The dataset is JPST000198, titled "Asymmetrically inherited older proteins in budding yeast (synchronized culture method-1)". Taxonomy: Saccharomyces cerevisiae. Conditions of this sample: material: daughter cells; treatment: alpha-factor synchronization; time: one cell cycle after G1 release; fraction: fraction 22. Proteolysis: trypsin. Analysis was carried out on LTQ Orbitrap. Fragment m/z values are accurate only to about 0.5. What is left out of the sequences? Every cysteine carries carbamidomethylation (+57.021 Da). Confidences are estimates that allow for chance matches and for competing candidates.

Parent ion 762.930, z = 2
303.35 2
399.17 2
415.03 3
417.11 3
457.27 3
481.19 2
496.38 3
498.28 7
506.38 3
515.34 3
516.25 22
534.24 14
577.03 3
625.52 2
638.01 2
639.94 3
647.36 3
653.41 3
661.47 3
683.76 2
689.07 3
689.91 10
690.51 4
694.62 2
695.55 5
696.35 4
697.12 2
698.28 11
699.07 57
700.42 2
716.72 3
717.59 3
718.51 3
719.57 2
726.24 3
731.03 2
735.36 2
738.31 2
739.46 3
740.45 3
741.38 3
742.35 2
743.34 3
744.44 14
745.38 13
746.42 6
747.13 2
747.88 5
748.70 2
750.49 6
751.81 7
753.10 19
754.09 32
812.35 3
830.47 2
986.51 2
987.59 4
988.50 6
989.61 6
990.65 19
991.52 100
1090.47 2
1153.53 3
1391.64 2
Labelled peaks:
b4-H2O 417.11
y9(2+) 496.38
a5 506.38
b5-H2O 516.25
b5 534.24
y12(2+) 639.94
y6 695.55
b7-H2O 741.38
p-H2O(2+) 754.09
b8-H2O 812.35
b8 830.47
y9 991.52
y10 1090.47
Sequences that fit:
  FVTSVPQAPLQGFK[+6.0201]	likely, 65%
  anything else	long shot, 35%
Observed mass: 1523.845 Da